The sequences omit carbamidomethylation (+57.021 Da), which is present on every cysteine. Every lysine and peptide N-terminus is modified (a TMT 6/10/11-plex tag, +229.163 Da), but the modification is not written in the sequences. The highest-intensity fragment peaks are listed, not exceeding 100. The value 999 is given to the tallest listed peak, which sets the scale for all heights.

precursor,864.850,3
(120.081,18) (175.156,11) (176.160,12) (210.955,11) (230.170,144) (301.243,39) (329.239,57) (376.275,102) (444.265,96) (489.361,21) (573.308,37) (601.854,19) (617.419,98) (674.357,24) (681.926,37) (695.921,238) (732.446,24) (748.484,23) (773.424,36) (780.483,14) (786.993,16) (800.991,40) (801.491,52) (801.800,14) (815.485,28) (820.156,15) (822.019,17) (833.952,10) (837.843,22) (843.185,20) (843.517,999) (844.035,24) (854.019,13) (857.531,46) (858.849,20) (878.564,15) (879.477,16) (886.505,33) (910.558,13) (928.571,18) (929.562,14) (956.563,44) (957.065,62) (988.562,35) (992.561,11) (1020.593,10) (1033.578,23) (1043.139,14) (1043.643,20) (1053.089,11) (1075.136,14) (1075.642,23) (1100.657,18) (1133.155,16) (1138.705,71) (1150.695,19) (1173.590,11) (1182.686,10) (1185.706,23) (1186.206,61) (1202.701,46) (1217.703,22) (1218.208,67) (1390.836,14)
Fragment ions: 376.275 = y1 +K, 489.361 = y2 +L, 617.419 = y3 +Q, 732.446 = y4 +D, 879.477 = y5 +M[+15.9949], 992.561 = y6 +L, 1202.701 = y8 +PL, 601.854 = y8^2+, 780.483 = y9^2+ +K, 854.019 = y10^2+ +F, 910.558 = y11^2+ +L, 1075.136 = y14^2+ +ETV, 329.239 = b1 +V, 444.265 = b2 +D, 573.308 = b3 +E, 674.357 = b4 +T, 773.424 = b5 +V, 886.505 = b6 +L, 1033.578 = b7 +F, 1390.836 = b8 +K, 695.921 = b8^2+, 800.991 = b10^2+ +PL, 857.531 = b11^2+ +L, 988.562 = b13^2+ +M[+15.9949]D, 815.485 = y5-CH4SO, 928.571 = y6-CH4SO, 1138.705 = y8-CH4SO, 748.484 = y9-CH4SO^2+, 822.019 = y10-CH4SO^2+, 878.564 = y11-CH4SO^2+, 1043.139 = y14-CH4SO^2+, 301.243 = a1, 843.517 = p-CH4SO^3+, 858.849 = p-H2O^3+, 120.081 = imm F, 230.170 = intact tag, 801.491 = b10^2+ isotope, 1043.643 = y14-CH4SO^2+ isotope, 1075.642 = y14^2+ isotope
Hits: {"VDETVLFKPLLM[+15.9949]DQLK": 0.99}
Mods: oxidation on M12
Formula: C111[13C]12H205N22[15N]3O32S
Share of listed intensity explained: 82%
Bonds covered: 14 of 15
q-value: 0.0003
Precursor neutral mass: 2591.528 Da
Order not fixed by the main ion series: P9-L10

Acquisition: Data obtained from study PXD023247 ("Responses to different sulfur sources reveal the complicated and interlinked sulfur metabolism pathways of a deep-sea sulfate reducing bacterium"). Species sampled: Oceanidesulfovibrio marinus. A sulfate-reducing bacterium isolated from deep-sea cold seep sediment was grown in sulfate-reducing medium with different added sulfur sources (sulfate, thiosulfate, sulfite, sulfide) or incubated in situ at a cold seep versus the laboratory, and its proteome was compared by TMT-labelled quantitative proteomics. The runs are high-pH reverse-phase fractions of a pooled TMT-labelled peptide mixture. Enzyme used for proteolysis: trypsin. Fragmentation was carried out by HCD, with Q Exactive Plus as the instrument.